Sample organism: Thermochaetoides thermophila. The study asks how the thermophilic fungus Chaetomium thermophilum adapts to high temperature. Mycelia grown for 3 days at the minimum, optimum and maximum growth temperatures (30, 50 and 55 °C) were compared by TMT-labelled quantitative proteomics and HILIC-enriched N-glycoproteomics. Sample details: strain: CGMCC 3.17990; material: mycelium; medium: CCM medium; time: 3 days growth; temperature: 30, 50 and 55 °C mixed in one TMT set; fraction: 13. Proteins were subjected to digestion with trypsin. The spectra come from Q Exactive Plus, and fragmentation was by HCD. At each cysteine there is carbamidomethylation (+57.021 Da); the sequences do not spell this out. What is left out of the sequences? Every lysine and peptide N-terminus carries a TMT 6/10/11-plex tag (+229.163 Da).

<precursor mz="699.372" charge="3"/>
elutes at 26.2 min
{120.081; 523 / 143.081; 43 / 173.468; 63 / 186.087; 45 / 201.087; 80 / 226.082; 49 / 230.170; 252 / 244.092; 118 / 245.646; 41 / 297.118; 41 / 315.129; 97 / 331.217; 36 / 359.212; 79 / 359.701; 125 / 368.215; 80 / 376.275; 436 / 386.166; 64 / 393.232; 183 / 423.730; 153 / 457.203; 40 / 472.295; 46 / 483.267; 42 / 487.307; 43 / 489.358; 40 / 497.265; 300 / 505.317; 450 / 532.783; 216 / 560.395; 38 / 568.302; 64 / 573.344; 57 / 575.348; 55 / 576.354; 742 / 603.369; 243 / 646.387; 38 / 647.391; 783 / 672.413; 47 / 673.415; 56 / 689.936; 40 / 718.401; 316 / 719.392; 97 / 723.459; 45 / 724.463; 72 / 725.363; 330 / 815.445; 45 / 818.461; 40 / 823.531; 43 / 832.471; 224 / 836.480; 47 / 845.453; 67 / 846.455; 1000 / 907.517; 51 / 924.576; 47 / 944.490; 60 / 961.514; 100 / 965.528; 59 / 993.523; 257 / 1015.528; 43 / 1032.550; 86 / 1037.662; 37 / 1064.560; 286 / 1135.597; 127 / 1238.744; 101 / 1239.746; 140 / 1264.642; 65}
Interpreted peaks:
846.455  b5
647.391  y4
576.354  y3
120.081  F immonium
505.317  y2
376.275  y1
718.401  b4
1064.560  b7
993.523  b6
230.170  tag ion
603.369  b3
832.471  y6
393.232  b1
1135.597  b8
244.092  internal DQ
961.514  y7
315.129  internal AEN
1032.550  y8
201.087  internal AE
1264.642  b9
386.166  internal AAEN
944.490  y7-NH3
965.528  a6
186.087  internal NA
815.445  y6-NH3
1015.528  y8-NH3
487.307  y2-H2O
143.081  internal AA
297.118  internal AEN-H2O
818.461  a5
Candidate peptides:
- YPLDQFAAENAAAEK, confident, 99%
PTMs: only the fixed ones | Chemical formula: C89[13C]8H148N20[15N]2O29 | Monoisotopic mass: 2095.0992 Da | Cleavages seen: 12 of 14 | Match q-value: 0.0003 | Neutral mass: 2095.094 Da
Probably mixed in: ELTVYALK [z=2] - b2 472.295, y2 489.358, y3 560.395, b3 573.344, b4 672.413, y4 723.459